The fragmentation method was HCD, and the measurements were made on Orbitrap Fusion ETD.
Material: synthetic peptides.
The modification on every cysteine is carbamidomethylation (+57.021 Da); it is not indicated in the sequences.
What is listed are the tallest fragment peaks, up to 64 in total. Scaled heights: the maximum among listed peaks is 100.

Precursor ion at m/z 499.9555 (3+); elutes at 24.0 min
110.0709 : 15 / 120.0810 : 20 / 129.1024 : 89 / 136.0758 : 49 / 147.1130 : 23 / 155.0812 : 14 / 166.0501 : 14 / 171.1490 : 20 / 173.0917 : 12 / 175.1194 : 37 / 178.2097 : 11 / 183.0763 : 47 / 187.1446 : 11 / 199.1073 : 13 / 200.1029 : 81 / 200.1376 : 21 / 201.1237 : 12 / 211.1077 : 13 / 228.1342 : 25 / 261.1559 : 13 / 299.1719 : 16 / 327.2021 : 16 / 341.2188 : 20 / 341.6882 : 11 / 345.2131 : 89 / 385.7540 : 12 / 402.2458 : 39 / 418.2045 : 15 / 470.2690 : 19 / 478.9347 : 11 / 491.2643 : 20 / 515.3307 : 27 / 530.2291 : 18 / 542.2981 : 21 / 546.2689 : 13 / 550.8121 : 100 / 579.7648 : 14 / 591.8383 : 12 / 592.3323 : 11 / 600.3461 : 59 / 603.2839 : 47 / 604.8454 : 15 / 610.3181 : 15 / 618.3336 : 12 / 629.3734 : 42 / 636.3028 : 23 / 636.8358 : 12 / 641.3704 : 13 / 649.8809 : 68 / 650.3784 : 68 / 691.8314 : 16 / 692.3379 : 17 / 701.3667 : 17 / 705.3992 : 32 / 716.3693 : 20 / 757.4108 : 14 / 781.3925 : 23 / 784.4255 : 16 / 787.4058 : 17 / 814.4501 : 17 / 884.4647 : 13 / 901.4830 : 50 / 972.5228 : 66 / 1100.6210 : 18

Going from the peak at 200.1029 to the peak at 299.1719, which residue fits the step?
The spacing of 99.0690 matches valine (V), whose residue mass is 99.0684.

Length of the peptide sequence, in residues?
The peptide has 14 residues.

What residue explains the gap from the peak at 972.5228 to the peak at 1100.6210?
The interval measures 128.0982 and matches lysine (K), residue mass 128.0950.

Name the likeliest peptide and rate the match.
AQVVKASGQNLNLR, confident, 99%

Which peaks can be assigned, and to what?
y1 at 175.12, b2-NH3 at 183.08, b2 at 200.10, int KA at 200.14, int QV at 228.13, b3 at 299.17, int QVV at 327.20, int LNL at 341.22, y3 at 402.25, y4 at 515.33, y10-NH3 2+ at 542.30, y10 2+ at 550.81, y11-NH3 2+ at 591.84, y11-NH3 2+ iso1 at 592.33, y11 2+ at 600.35, y5 at 629.37, y12-NH3 2+ at 641.37, y12 2+ at 649.88, y12 2+ iso1 at 650.38, y13-NH3 2+ at 705.40, y7 at 814.45, y8-NH3 at 884.46, y8 at 901.48, y9 at 972.52, y10 at 1100.62

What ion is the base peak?
The annotation at m/z 550.8121 is y10 2+, which stands for the last 10 residues (KASGQNLNLR), charge 2+.

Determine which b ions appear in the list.
b2 and b3.